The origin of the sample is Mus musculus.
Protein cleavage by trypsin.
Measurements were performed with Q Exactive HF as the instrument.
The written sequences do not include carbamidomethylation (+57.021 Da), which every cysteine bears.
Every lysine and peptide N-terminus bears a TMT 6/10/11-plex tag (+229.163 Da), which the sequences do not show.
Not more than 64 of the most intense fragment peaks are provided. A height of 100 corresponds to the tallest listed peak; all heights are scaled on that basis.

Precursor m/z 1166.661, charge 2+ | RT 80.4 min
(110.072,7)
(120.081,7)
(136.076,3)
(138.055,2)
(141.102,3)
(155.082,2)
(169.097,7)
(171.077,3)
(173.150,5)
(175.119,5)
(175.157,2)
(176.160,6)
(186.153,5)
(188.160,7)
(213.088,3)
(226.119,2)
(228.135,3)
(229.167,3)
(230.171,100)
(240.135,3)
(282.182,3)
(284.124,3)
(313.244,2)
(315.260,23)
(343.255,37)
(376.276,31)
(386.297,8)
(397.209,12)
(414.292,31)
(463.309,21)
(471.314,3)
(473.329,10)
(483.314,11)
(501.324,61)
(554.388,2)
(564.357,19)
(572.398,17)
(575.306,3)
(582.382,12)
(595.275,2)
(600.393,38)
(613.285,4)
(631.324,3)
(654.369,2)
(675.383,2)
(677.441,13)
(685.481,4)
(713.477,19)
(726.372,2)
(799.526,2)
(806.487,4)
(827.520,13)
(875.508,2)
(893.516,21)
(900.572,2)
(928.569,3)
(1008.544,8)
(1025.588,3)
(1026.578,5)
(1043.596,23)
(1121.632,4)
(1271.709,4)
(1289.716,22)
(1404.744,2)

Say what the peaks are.
mz,ion
230.171,intact tag
501.324,b3
600.393,b4
343.255,b1
414.292,b2
376.276,y1
1043.596,b8
315.260,a1
1289.716,y10
463.309,y2
893.516,y6
713.477,b5
564.357,y3
572.398,a4
677.441,y4
827.520,b6
582.382,b4-H2O
397.209,internal DPAL
483.314,b3-H2O
473.329,a3
386.297,a2
1008.544,y7
169.097,internal PA
806.487,y5
1121.632,y8
685.481,a5
613.285,internal PALDSE
1271.709,y10-H2O
228.135,internal LN
282.182,internal PAL
928.569,b7
141.102,internal PA-CO
284.124,internal DPA
213.088,internal DP
1025.588,b8-H2O
1404.744,y11
875.508,y6-H2O
900.572,a7
799.526,a6

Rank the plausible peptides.
LASVLNTDPALDSELTSK, probability 99%

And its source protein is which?
Dipeptidyl peptidase 3 (Dpp3, Q99KK7), residues 216 to 233 (shared; other genes: 1).

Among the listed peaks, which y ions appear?
y1, y2, y3, y4, y5, y6, y7, y8, y10 and y11.

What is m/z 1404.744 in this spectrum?
The ion y11 accounts for m/z 1404.744: the last 11 residues (DPALDSELTSK), charge 1+.